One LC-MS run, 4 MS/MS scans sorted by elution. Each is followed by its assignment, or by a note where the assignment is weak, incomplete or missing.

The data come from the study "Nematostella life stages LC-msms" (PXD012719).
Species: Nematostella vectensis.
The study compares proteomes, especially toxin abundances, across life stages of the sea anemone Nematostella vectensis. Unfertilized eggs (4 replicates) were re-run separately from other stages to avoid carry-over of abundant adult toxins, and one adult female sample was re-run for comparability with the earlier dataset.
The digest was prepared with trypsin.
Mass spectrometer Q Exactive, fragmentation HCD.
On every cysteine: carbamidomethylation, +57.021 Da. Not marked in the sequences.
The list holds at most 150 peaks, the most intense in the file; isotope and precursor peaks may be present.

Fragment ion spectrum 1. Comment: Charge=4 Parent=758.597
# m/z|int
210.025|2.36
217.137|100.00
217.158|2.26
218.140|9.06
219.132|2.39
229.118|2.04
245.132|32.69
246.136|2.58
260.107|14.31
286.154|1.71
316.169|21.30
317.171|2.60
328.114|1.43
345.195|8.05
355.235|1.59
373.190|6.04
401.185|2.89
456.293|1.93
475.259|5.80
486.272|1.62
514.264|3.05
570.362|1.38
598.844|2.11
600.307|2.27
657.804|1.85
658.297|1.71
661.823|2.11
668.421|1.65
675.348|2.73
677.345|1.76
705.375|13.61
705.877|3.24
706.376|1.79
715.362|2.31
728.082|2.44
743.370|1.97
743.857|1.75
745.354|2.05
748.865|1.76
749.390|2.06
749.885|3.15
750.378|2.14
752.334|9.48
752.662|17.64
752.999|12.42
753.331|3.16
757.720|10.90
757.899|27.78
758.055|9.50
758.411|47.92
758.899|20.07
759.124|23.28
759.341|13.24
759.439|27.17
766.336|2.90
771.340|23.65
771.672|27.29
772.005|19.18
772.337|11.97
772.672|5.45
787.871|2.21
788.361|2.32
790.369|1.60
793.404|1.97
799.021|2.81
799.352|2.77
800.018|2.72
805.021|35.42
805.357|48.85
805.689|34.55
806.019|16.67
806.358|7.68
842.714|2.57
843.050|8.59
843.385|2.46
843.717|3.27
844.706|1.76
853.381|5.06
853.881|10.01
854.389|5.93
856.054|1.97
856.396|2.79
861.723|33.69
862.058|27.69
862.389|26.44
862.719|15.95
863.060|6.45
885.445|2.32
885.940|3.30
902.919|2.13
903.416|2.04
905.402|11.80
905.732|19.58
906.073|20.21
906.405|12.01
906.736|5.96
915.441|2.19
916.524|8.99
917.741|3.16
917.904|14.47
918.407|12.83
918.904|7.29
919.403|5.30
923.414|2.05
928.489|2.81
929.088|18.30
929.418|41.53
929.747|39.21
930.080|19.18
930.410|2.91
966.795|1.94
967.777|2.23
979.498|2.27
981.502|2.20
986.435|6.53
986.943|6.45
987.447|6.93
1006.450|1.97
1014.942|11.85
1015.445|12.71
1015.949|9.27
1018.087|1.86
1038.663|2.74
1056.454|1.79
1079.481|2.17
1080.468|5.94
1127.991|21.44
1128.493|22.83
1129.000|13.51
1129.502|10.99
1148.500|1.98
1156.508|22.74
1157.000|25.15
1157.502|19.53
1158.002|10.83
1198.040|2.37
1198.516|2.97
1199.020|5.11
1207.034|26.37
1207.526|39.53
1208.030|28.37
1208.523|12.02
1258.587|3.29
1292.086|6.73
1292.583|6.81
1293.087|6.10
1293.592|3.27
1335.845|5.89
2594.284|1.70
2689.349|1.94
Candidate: MIAMGITGPEGHEMCRPEEVEAEATQR at M+2 0.99
Matched intensity: 76% | Order taken from the database: C15-R16, P17-E21, A22-E23, A24-R27
Assigned peaks:
- 217.137: a2
- 218.140: a2 iso1
- 229.118: int. EV
- 245.132: b2
- 246.136: b2 iso1
- 260.107: int. AMG
- 286.154: y2-NH3
- 316.169: b3
- 317.171: b3 iso1
- 373.190: int. IAMG
- 475.259: y4
- 675.348: y6
- 752.334: y19³⁺
- 752.662: y19³⁺ iso1
- 752.999: y19³⁺ iso2
- 753.331: y19³⁺ iso3
- 771.340: y20³⁺
- 771.672: y20³⁺ iso1
- 772.005: y20³⁺ iso2
- 772.337: y20³⁺ iso3
- 787.871: y13²⁺
- 805.021: y21³⁺
- 805.357: y21³⁺ iso1
- 805.689: y21³⁺ iso2
- 806.019: y21³⁺ iso3
- 842.714: y22³⁺
- 843.050: y22³⁺ iso1
- 843.385: y22³⁺ iso2
- 843.717: y22³⁺ iso3
- 853.381: y14²⁺
- 853.881: y14²⁺ iso1
- 854.389: y14²⁺ iso2
- 861.723: y23³⁺
- 862.058: y23³⁺ iso1
- 862.389: y23³⁺ iso2
- 862.719: y23³⁺ iso3
- 885.445: y8-H2O
- 905.402: y24³⁺
- 905.732: y24³⁺ iso1
- 906.073: y24³⁺ iso2
- 906.405: y24³⁺ iso3
- 917.904: y15²⁺
- 918.407: y15²⁺ iso1
- 918.904: y15²⁺ iso2
- 919.403: y15²⁺ iso3
- 929.088: y25³⁺
- 929.418: y25³⁺ iso1
- 929.747: y25³⁺ iso2
- 930.080: y25³⁺ iso3
- 966.795: y26³⁺
- 986.435: y16²⁺
- 986.943: y16²⁺ iso1
- 987.447: y16²⁺ iso2
- 1006.450: y17-NH3²⁺
- 1014.942: y17²⁺
- 1015.445: y17²⁺ iso1
- 1015.949: y17²⁺ iso2
- 1079.481: y18²⁺
- 1127.991: y19²⁺
- 1128.493: y19²⁺ iso1
- 1129.000: y19²⁺ iso2
- 1129.502: y19²⁺ iso3
- 1156.508: y20²⁺
- 1157.000: y20²⁺ iso1
- 1157.502: y20²⁺ iso2
- 1158.002: y20²⁺ iso3
- 1198.040: y21-H2O²⁺
- 1198.516: y21-NH3²⁺
- 1199.020: y21-NH3²⁺ iso1
- 1207.034: y21²⁺
- 1207.526: y21²⁺ iso1
- 1208.030: y21²⁺ iso2
- 1208.523: y21²⁺ iso3
- 1258.587: y11
- 1292.086: y23²⁺
- 1292.583: y23²⁺ iso1
- 1293.087: y23²⁺ iso2
- 1293.592: y23²⁺ iso3

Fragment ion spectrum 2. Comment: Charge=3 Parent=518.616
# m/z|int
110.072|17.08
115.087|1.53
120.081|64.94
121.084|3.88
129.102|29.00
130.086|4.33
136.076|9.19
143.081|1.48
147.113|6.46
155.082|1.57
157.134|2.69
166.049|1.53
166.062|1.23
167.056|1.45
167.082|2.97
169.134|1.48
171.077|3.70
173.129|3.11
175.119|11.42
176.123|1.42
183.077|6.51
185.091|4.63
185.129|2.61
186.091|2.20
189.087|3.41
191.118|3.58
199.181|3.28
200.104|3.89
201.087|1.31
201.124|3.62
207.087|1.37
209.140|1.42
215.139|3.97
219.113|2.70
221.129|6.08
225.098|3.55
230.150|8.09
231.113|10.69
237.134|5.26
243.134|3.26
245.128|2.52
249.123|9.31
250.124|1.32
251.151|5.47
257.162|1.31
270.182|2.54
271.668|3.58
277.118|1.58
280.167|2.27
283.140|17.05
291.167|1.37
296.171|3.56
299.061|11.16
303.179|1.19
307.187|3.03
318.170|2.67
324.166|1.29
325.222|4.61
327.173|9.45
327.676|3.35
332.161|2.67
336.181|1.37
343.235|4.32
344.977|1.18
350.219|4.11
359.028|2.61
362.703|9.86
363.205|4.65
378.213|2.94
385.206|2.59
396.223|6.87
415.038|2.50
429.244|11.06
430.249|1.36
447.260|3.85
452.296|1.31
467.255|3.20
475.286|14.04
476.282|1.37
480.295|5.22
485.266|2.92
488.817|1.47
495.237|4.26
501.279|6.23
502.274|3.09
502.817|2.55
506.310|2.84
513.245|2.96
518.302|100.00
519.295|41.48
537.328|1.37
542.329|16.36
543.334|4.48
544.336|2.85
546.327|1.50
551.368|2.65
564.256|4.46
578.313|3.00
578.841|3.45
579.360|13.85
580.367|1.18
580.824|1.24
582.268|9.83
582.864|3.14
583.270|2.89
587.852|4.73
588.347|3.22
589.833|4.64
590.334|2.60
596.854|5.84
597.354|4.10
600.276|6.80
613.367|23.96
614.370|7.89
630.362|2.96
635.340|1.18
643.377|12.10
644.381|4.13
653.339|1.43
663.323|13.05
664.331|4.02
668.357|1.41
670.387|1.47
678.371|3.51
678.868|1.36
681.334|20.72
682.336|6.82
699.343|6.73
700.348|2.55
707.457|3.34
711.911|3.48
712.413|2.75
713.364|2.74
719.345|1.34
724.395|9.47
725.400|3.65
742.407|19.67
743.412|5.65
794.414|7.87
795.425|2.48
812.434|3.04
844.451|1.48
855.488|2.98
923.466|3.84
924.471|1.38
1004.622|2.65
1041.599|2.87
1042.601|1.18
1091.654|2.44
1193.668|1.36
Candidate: EFVHSVIEALN[Ammonia-loss]GKK 0.70; alternatively none of these 0.30
Assigned peaks:
- 110.072: immonium H
- 120.081: immonium F
- 121.084: immonium F iso1
- 129.102: y1-H2O
- 130.086: y1-NH3
- 147.113: y1
- 157.134: int. AL-CO
- 183.077: int. EA-H2O
- 185.129: int. AL
- 201.087: int. EA
- 207.087: int. HS-H2O
- 209.140: int. VH-CO
- 215.139: int. IE-CO
- 225.098: int. HS
- 237.134: int. VH
- 243.134: int. IE
- 249.123: a2
- 250.124: a2 iso1
- 271.668: y5²⁺
- 277.118: b2
- 283.140: int. N[Ammonia-loss]GK
- 307.187: y6²⁺
- 324.166: int. VHS
- 362.703: y7-H2O²⁺
- 363.205: y7-H2O²⁺ iso1
- 396.223: int. LN[Ammonia-loss]GK
- 429.244: y4
- 430.249: y4 iso1
- 495.237: b4-H2O
- 513.245: b4
- 542.329: y5
- 543.334: y5 iso1
- 544.336: y5 iso2
- 580.824: y11-H2O²⁺
- 582.268: b5-H2O
- 583.270: b5-H2O iso1
- 589.833: y11²⁺
- 590.334: y11²⁺ iso1
- 600.276: b5
- 613.367: y6
- 614.370: y6 iso1
- 630.362: y12-H2O²⁺
- 681.334: b6-H2O
- 682.336: b6-H2O iso1
- 699.343: b6
- 700.348: b6 iso1
- 724.395: y7-H2O
- 725.400: y7-H2O iso1
- 742.407: y7
- 743.412: y7 iso1
- 794.414: b7-H2O
- 812.434: b7
- 855.488: y8
- 923.466: b8-H2O
- 924.471: b8-H2O iso1
- 1041.599: y10
- 1042.601: y10 iso1

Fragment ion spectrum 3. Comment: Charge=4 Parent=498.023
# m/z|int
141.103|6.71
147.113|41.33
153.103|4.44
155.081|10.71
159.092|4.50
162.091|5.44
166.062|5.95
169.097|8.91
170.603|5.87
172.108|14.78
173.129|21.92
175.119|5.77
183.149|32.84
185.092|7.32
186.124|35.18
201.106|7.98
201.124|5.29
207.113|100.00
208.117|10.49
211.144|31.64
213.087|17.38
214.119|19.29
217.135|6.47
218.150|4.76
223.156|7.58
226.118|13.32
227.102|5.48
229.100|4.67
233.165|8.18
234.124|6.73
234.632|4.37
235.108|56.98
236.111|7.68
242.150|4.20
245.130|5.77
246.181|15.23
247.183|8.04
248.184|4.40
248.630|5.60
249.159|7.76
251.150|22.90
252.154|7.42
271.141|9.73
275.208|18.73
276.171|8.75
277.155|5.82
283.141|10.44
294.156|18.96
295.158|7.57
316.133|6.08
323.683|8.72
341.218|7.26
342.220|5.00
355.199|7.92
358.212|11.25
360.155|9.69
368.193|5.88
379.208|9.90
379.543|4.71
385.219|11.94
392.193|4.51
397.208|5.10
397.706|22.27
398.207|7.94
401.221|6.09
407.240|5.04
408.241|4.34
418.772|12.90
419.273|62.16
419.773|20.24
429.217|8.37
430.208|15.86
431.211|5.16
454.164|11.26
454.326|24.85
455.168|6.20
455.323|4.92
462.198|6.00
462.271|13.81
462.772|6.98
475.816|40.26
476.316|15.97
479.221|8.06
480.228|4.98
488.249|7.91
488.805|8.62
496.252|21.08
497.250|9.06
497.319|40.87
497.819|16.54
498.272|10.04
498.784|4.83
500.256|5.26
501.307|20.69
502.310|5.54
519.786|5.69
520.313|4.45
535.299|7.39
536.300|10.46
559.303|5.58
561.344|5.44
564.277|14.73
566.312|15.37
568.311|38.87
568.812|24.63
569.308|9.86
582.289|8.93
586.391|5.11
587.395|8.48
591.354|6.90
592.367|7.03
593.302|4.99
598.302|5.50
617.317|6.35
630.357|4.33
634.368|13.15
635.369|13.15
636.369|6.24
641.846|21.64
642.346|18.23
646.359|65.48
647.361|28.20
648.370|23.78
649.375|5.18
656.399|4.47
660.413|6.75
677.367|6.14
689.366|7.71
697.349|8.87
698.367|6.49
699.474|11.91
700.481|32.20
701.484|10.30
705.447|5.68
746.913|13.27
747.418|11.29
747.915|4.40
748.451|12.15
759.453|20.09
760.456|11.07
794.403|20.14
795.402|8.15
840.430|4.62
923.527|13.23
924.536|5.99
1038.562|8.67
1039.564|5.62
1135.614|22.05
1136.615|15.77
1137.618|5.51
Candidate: NVGPQPLFPDFKFPEKK at M+1 0.99
Matched intensity: 27% | Order taken from the database: N1-V2, F11-F13, P14-E15
Assigned peaks:
- 147.113: y1
- 186.124: a2
- 214.119: b2
- 242.150: y4-H2O²⁺
- 271.141: b3
- 275.208: y2
- 283.141: int. GPQ
- 355.199: int. PEK
- 358.212: int. PLF
- 360.155: int. FPD
- 368.193: b4
- 379.208: y9³⁺
- 379.543: y9³⁺ iso1
- 462.271: y7²⁺
- 462.772: y7²⁺ iso1
- 479.221: b5-NH3
- 480.228: b5-NH3 iso1
- 488.249: int. PDFK
- 496.252: b5
- 501.307: y4
- 502.310: y4 iso1
- 519.786: y8²⁺
- 559.303: y9-H2O²⁺
- 568.311: y9²⁺
- 568.812: y9²⁺ iso1
- 593.302: b6
- 630.357: y5-H2O
- 641.846: y10²⁺
- 642.346: y10²⁺ iso1
- 689.366: b7-NH3
- 746.913: y12²⁺
- 747.418: y12²⁺ iso1
- 747.915: y12²⁺ iso2
- 923.527: y7
- 924.536: y7 iso1
- 1038.562: y8
- 1039.564: y8 iso1
- 1135.614: y9
- 1136.615: y9 iso1
- 1137.618: y9 iso2

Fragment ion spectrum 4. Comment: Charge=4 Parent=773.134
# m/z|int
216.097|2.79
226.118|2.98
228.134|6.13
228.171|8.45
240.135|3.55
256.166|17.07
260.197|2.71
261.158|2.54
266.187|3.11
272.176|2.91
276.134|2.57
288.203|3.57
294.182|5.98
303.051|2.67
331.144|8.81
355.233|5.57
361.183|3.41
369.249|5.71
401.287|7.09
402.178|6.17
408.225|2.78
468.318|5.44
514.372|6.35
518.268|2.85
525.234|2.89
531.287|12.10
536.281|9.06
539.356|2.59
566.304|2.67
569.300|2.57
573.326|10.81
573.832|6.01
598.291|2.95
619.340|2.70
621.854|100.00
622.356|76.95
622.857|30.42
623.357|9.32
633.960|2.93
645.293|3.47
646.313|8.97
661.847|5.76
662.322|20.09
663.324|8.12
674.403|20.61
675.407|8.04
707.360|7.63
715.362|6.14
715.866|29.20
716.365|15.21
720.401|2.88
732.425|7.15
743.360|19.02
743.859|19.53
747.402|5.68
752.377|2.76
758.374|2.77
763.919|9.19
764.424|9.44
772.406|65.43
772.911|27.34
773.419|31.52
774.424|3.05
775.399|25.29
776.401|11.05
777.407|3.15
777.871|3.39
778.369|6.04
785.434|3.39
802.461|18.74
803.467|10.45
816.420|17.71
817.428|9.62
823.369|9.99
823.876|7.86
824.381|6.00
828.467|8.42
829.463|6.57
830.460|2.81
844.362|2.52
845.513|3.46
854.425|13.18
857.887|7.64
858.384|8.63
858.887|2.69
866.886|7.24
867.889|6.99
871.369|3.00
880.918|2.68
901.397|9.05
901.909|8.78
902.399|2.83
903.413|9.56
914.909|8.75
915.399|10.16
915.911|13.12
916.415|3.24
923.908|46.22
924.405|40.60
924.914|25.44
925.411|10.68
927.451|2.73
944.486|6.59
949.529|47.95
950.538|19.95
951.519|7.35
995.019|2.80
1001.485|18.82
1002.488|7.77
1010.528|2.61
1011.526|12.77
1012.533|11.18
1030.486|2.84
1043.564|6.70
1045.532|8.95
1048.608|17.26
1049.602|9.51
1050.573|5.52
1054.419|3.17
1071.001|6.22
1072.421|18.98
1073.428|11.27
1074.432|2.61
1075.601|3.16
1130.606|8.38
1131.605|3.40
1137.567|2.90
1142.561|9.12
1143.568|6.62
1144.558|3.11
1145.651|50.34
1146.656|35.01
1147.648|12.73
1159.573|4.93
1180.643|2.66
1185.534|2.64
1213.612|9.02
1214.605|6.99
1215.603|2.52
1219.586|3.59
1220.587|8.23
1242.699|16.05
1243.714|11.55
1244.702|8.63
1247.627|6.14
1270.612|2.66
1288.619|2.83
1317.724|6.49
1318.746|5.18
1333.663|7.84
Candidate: KEFEQIPGAHGYQCSNPPVFQCLLLR at M+1 0.99
Matched intensity: 50% | Order taken from the database: K1-I6, P7-H10, G11-Q13, P18-V19, L25-R26
Assigned peaks:
- 226.118: int. PGA
- 240.135: b2-H2O
- 276.134: int. FQ
- 288.203: y2
- 294.182: int. PPV
- 401.287: y3
- 402.178: int. QCL
- 408.225: int. NPPV
- 514.372: y4
- 573.326: y9²⁺
- 573.832: y9²⁺ iso1
- 621.854: y10²⁺
- 622.356: y10²⁺ iso1
- 622.857: y10²⁺ iso2
- 623.357: y10²⁺ iso3
- 645.293: b5-NH3
- 674.403: y5
- 675.407: y5 iso1
- 743.360: b13²⁺
- 743.859: b13²⁺ iso1
- 747.402: a6
- 758.374: b6-NH3
- 775.399: b6
- 776.401: b6 iso1
- 777.407: b6 iso2
- 785.434: y6-NH3
- 802.461: y6
- 803.467: y6 iso1
- 823.369: b14²⁺
- 823.876: b14²⁺ iso1
- 824.381: b14²⁺ iso2
- 857.887: b15-H2O²⁺
- 858.384: b15-H2O²⁺ iso1
- 858.887: b15-H2O²⁺ iso2
- 866.886: b15²⁺
- 914.909: b16-H2O²⁺
- 915.399: b16-NH3²⁺
- 923.908: b16²⁺
- 924.405: b16²⁺ iso1
- 924.914: b16²⁺ iso2
- 925.411: b16²⁺ iso3
- 949.529: y7
- 950.538: y7 iso1
- 1137.567: b10
- 1145.651: y9
- 1146.656: y9 iso1
- 1242.699: y10
- 1333.663: y23-H2O²⁺